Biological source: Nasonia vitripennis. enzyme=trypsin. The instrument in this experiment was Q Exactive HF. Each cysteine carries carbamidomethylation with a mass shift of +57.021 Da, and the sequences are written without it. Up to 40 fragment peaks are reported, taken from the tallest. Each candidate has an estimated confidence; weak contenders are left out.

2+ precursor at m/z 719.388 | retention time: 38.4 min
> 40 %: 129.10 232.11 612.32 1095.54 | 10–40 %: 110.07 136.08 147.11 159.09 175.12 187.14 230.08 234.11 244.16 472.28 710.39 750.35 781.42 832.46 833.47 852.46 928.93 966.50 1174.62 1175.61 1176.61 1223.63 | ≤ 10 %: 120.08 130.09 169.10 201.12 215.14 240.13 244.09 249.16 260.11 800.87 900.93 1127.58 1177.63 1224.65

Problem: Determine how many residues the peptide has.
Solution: It contains 13 residues.

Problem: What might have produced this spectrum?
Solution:
1) TLKENAATFSSLR: firm

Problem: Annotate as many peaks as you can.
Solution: 120.08 (imm(F)) | 175.12 (y1) | 187.14 (a2) | 215.14 (b2) | 472.28 (b4) | 612.32 (y11²⁺) | 710.39 (y6) | 781.42 (y7) | 852.46 (y8) | 966.50 (y9) | 1095.54 (y10) | 1223.63 (y11)

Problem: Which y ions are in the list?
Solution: y1, y6, y7, y8, y9, y10 and y11.

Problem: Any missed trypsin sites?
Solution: Missed sites: 1, after K3.

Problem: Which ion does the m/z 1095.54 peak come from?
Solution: m/z 1095.54 represents y10, namely the last 10 residues (ENAATFSSLR), charge 1+.

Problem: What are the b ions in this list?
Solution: b2 and b4.